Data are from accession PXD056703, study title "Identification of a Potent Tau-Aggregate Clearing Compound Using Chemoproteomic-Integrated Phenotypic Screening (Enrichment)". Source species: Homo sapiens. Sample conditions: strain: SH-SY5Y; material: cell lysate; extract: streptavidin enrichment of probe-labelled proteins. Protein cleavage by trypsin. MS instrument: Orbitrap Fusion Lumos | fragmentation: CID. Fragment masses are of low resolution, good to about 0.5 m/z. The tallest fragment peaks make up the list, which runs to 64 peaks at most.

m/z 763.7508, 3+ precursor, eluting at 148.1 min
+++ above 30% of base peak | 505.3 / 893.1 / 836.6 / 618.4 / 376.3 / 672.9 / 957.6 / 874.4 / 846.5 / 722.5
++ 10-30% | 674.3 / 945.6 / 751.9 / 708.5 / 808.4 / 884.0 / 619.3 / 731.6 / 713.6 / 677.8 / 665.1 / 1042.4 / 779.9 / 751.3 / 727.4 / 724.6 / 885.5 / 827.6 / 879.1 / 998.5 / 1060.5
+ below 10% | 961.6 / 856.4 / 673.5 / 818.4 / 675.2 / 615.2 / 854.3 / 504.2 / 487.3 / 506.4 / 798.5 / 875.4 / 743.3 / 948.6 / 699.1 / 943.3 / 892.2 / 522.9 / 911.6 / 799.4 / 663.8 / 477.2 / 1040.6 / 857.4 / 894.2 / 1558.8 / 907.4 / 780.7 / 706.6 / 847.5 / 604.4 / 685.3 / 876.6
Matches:
* QESSEISLSVGQVVDIIEK(+229.16) (confident, 99%)
Molecular formula: C96[13C]4H170N23[15N]O36
Calculated monoisotopic mass: 2288.2314 Da
Precursor mass error: -0.4 ppm
Organism: Homo sapiens
Neutral mass: 2288.231 Da
Stretches of unproven order: Q1-I6, S7-L8, G11-Q12
Ions assigned: 505.3 -> y(2); 893.1 -> b(17) 2+; 836.6 -> b(16) 2+; 618.4 -> y(3); 376.3 -> y(1); 672.9 -> b(13) 2+; 957.6 -> b(18) 2+; 874.4 -> b(8); 846.5 -> y(5); 722.5 -> b(14) 2+; 674.3 -> b(6); 945.6 -> y(6); 708.5 -> y(11) 2+; 808.4 -> y(13) 2+; 884.0 -> b(17)-H2O 2+; 619.3 -> y(3) isotope; 731.6 -> y(4); 713.6 -> b(14)-H2O 2+ or y(4)-H2O; 665.1 -> y(10) 2+; 779.9 -> b(15) 2+; 827.6 -> b(16)-H2O 2+; 1060.5 -> b(10); 856.4 -> b(8)-H2O; 675.2 -> b(6) isotope; 487.3 -> y(2)-H2O; 506.4 -> y(2) isotope; 875.4 -> b(8) isotope; 743.3 -> b(7)-H2O; 948.6 -> b(18)-H2O 2+; 522.9 -> y(7) 2+; 663.8 -> b(13)-H2O 2+; 1558.8 -> b(15); 847.5 -> y(5) isotope